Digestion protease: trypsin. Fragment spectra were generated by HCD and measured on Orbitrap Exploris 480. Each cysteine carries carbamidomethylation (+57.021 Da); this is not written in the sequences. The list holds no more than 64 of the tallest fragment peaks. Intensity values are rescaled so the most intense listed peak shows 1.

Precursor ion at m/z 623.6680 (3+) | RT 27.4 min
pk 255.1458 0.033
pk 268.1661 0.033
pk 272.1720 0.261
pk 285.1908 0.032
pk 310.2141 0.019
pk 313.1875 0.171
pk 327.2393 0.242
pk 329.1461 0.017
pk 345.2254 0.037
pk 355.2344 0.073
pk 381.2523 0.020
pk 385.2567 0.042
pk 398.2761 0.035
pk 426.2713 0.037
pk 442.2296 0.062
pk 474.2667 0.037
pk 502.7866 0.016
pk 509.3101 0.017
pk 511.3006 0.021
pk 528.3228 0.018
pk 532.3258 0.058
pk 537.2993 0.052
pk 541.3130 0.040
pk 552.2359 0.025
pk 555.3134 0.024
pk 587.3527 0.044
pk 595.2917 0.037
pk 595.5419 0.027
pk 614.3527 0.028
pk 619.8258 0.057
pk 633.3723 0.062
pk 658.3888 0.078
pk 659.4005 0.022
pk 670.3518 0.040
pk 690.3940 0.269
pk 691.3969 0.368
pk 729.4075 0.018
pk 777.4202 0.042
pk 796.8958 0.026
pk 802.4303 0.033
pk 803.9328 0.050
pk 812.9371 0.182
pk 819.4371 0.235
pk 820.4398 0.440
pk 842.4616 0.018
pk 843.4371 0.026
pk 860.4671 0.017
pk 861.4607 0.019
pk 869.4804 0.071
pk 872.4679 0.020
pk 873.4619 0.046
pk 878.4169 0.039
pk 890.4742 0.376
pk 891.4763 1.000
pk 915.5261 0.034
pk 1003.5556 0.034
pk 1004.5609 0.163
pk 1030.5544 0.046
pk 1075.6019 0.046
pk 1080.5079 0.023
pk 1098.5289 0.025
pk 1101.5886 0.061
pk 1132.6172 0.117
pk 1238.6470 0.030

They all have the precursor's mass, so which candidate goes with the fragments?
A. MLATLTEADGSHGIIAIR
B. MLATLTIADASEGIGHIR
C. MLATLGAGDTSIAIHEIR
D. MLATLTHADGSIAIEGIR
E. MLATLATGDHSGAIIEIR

MLATLTHADGSIAIEGIR, option D.

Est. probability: 99%
Interpreted peaks:
ion	m/z
y3	345.2254
y4	474.2667
y5	587.3527
y6	658.3888
y9	915.5261
y10	1030.5544
y11	1101.5886
y12	1238.6470
y12^2	619.8258
y13^2	670.3518
y15^2	777.4202
y16^2	812.9371
y17^2	869.4804
b11	1098.5289
y16-H2O^2	803.9328
y17-H2O^2	860.4671
b11-H2O	1080.5079
Apparently also in the isolation window: LGAIAEGTFIPR (2+), giving y2 272.1720, b4 355.2344, y3 385.2567, b5 426.2713, y4 532.3258, b6 555.3134, y5 633.3723, y6 690.3940, y7 819.4371, y8 890.4742, y9 1003.5556